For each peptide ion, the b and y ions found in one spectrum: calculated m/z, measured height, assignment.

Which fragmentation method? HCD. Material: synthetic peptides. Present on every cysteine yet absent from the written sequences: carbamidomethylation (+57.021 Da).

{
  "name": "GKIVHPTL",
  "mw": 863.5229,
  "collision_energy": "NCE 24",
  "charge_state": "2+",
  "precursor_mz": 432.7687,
  "mz_array": [132.102,186.124,233.150,299.208,330.202,367.221,398.276,404.258,467.261,535.335,566.330,679.414,733.436],
  "intensity_array": [25,73,20,22,100,45,23,6,30,89,31,89,3],
  "assignment": ["y1","b2","y2","b3","y3","b7^2+","b4","y7^2+","y4","b5","y5","y6","b7"]
}

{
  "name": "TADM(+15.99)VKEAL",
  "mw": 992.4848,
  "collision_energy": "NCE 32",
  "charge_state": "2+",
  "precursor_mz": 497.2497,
  "mz_array": [132.102,173.092,203.139,288.119,331.663,353.694,396.184,411.207,431.702,435.154,446.726,460.277,534.223,559.345,662.318,706.380,791.360,821.407,862.398,892.444],
  "intensity_array": [93,100,23,28,3,4,8,8,4,21,4,53,13,30,12,19,18,75,28,13],
  "assignment": ["y1","b2","y2","b3","b6^2+","y6^2+","b7^2+","y7^2+","b8^2+","b4","y8^2+","y4","b5","y5","b6","y6","b7","y7","b8","y8"]
}

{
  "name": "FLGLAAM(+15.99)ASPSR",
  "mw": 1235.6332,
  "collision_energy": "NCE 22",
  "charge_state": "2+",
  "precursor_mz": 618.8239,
  "mz_array": [175.119,261.160,318.181,359.204,368.176,403.695,431.265,446.236,460.237,488.748,502.302,517.273,545.290,573.340,664.308,720.375,735.345,791.412,806.383,878.444,919.467,976.488,1062.529,1089.572],
  "intensity_array": [3,50,41,47,3,7,28,33,10,46,27,26,17,12,31,10,76,15,100,18,10,93,1,2],
  "assignment": ["y1","b2","b3","y3","y7^2+","y8^2+","b4","y4","y9^2+","y10^2+","b5","y5","y11^2+","b6","y6","b7","y7","b8","y8","b9","y9","y10","b11","y11"]
}